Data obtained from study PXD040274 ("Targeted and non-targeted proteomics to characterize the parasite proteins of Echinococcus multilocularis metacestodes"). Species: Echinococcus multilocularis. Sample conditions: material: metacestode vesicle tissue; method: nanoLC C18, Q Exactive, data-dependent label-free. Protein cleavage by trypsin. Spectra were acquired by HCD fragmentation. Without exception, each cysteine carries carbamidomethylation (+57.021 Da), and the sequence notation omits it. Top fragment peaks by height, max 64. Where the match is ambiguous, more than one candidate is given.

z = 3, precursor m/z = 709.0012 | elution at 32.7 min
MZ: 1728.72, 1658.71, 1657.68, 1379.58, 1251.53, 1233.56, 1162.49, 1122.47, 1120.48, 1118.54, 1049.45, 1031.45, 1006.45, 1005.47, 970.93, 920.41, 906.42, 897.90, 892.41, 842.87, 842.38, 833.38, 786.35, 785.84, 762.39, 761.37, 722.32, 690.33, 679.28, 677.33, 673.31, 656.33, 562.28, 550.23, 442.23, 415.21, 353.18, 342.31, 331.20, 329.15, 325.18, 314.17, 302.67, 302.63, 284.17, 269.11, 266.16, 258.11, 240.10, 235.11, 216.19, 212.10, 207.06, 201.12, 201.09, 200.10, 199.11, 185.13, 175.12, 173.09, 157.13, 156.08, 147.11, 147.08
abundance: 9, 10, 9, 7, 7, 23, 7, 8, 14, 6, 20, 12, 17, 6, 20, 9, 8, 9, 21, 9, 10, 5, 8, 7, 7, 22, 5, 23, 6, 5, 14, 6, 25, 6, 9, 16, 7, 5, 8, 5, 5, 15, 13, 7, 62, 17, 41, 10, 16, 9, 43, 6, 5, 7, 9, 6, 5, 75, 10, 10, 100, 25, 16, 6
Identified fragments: y1+ = 147.11; y2+ = 284.17; y3+ = 415.21; y4+ = 562.28; y5+ = 690.33; y6+ = 761.37; y7+ = 892.41; y9+ = 1122.47; y12++ = 785.84; y13++ = 842.38; y14++ = 906.42; y15++ = 970.93; y16++ = 1006.45; b2+ = 185.13; b3+ = 314.17; b4+ = 442.23; b9+ = 1118.54; b10+ = 1233.56; y2-H2O+ = 266.16; y5-NH3+ = 673.31; y13-H2O++ = 833.38; y14-NH3++ = 897.90; a2+ = 157.13; AE-CO internal = 173.09; AQ internal = 200.10; AE internal = 201.09; MH internal = 269.11; AEQ internal = 329.15; RYDD internal = 550.23
Proposed peptide: LAEQIERYDDMAQFMHK (99%)
Mods: none | Formula: C92H141N25O29S2 | Calculated monoisotopic mass: 2123.9768 Da | Precursor mass error: +2.3 ppm | Share of listed intensity explained: 64% | Bonds covered: 14 of 16 | Taxon: Echinococcus multilocularis | Precursor neutral mass: 2123.982 Da | Stretches of unproven order: E6-Y8